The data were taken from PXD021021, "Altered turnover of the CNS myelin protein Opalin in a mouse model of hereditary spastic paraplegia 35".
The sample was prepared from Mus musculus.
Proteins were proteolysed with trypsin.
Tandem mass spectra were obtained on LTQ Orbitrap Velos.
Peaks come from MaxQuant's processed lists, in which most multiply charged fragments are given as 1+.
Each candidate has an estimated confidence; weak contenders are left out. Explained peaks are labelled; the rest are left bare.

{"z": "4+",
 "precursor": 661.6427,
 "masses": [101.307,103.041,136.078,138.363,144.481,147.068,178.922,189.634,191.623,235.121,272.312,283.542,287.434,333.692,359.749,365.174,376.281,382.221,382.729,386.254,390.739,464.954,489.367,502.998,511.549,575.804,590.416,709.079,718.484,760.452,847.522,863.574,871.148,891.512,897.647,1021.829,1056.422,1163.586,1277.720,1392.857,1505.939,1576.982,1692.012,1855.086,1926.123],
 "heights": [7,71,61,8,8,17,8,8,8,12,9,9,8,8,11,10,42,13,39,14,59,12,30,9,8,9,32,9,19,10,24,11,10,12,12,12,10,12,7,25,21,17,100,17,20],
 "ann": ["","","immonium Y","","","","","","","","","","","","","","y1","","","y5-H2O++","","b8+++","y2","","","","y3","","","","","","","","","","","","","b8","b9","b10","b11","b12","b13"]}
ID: [+229.1629]-K[+229.1629]HQVLEQALADYAQTIK[+229.1629]
Confidence in the match: near certain, 99%
Mods: a TMT 6/10/11-plex tag on the N-terminus, a TMT 6/10/11-plex tag on K1 and a TMT 6/10/11-plex tag on K17
Formula: C111[13C]12H202N27[15N]3O33
Share of listed intensity explained: 44%
Bond coverage: 9 of 16
Protein: Spectrin beta chain (Sptbn2, Q68FG2)
Protein positions: 1629-1645
Species: Mus musculus